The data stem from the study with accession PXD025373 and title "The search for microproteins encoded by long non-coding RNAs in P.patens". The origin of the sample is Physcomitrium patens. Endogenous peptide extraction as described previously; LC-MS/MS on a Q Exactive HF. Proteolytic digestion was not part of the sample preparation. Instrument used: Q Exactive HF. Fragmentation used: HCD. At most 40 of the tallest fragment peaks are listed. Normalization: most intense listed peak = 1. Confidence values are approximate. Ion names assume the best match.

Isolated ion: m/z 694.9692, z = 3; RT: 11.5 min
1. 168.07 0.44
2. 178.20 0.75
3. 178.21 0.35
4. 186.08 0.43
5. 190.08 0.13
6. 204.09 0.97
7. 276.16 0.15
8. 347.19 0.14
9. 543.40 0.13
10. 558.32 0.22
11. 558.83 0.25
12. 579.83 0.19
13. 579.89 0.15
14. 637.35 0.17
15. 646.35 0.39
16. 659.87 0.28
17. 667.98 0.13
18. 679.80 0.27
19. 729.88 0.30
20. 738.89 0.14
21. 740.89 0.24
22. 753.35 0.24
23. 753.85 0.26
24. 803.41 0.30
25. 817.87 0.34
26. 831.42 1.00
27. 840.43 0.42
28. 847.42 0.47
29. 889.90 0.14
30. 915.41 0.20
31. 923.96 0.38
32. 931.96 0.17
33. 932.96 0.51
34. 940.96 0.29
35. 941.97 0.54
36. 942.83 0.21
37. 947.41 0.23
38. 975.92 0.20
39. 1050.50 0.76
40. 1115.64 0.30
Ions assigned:
190.08 → y2+
753.35 → b15++
817.87 → b16++
889.90 → b18++
947.41 → b19++
975.92 → b20++
753.85 → b15++ iso1
Likeliest peptide: AERMAGGRAAM[Oxidation]QTSAEGSDGN
Conf.: low, 50%
Next best: AERM[Oxidation]AGGRAAMQTSAEGSDGN (low, 40%)
Source protein: PII protein (PpGLB1, A0JC00); Protein's organism: Physcomitrium patens; Measured neutral mass: 2081.886 Da